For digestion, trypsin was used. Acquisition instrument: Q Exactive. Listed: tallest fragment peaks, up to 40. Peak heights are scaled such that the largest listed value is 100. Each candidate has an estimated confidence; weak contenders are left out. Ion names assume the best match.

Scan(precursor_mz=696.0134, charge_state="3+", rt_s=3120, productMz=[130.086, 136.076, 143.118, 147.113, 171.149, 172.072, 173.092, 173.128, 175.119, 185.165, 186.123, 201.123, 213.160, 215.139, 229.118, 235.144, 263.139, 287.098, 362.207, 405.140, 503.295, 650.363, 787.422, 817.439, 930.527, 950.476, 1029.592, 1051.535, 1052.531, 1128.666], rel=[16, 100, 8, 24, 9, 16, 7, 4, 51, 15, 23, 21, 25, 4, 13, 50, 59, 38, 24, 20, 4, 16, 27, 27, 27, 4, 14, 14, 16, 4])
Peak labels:
| m/z | ion |
|---|---|
| 175.119 | y1 |
| 503.295 | y4 |
| 650.363 | y5 |
| 787.422 | y6 |
| 1051.535 | y8 |
| 172.072 | b2 |
| 287.098 | b3 |
| 362.207 | YVV internal |
| 136.076 | Y immonium |
| 1052.531 | y8+i |
Candidate: GNDYVVEAGKTYHFTVQR via the M+2 peak, probability 0.90
PTMs: none
Elemental formula: C93H138N26O29
Bonds covered: 7 of 17
Precursor neutral mass: 2085.018 Da (M+2 peak)
Order not shown by the fragments: G1-N2, Y4-K10, T11-Y12, T15-Q17